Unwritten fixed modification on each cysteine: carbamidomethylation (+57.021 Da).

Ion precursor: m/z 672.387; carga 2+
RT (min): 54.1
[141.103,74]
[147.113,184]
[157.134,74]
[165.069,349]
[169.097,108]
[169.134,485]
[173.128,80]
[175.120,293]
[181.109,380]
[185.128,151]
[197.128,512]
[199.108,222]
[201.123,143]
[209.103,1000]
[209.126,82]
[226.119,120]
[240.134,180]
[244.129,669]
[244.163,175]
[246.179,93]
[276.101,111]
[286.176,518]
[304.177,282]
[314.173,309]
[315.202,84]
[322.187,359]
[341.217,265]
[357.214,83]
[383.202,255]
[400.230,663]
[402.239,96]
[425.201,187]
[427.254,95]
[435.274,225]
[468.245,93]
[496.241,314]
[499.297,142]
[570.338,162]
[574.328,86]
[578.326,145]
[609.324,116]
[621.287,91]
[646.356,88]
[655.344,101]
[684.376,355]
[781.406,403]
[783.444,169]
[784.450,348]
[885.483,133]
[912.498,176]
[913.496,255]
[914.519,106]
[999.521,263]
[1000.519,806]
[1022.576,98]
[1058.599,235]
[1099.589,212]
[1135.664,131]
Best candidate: HAILKPPTEAPVA
Conf.: 99%
Modifications: none
Formula: C62H102N16O17
Calculated monoisotopic mass: 1342.7609 Da
Explained intensity: 32%
Backbone bonds with an ion: 7 of 12
Neutral mass: 1342.759 Da
Order not fixed by the main ion series: H1-A2, P6-E9, V12-A13
What each peak is: b2+ at 209.103, y3+ at 286.176, y8+ at 781.406, a2+ at 181.109, b3+ at 322.187, int(PPTEA) at 496.241, b3-H2O+ at 304.177, b10+ at 1058.599, b4+ at 435.274, int(PPTE) at 425.201, b11++ at 578.326, y11+ at 1135.664, y10+ at 1022.576, y5-H2O+ at 468.245, y4+ at 357.214
Probably co-isolated: SGVVSEVNAVPGAR/2 at m/z 671.36, with y1+ at 175.120, b3+ at 244.129, y4+ at 400.230, y5+ at 499.297, y6+ at 570.338, y7+ at 684.376, y8+ at 783.444, y10+ at 999.521

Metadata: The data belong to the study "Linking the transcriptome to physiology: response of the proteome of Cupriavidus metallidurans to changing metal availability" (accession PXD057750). The sample was sourced from Cupriavidus metallidurans CH34. Proteins were digested with trypsin. Which instrument and fragmentation? Orbitrap Exploris 480 and HCD.